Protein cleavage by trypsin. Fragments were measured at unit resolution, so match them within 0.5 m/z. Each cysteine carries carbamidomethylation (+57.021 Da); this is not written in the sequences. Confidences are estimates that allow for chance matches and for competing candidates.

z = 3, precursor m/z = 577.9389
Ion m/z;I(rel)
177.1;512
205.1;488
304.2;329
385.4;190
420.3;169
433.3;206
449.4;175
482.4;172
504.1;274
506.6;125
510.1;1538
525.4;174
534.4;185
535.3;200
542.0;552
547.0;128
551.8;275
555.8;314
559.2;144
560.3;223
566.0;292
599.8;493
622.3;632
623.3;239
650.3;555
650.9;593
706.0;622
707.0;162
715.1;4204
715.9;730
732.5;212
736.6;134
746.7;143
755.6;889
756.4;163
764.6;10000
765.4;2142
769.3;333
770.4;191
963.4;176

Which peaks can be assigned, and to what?
y3 (420.3), y5 (622.3), y6 (769.3), y10^2 (650.3), y11^2 (715.1), y12^2 (764.6), y12^3 (510.1), b2 (205.1), b3 (304.2), b4 (433.3), b8 (963.4), b9^2 (555.8), y11-H2O^2 (706.0), y12-H2O^2 (755.6), a2 (177.1), y5 13C (623.3), y6 13C (770.4)

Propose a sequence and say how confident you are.
1. GFVETWDKFSDWSK - 99%

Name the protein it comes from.
Thioredoxin domain-containing protein (A0A8W8I334), residues 51 to 64 (shared; other genes: 1).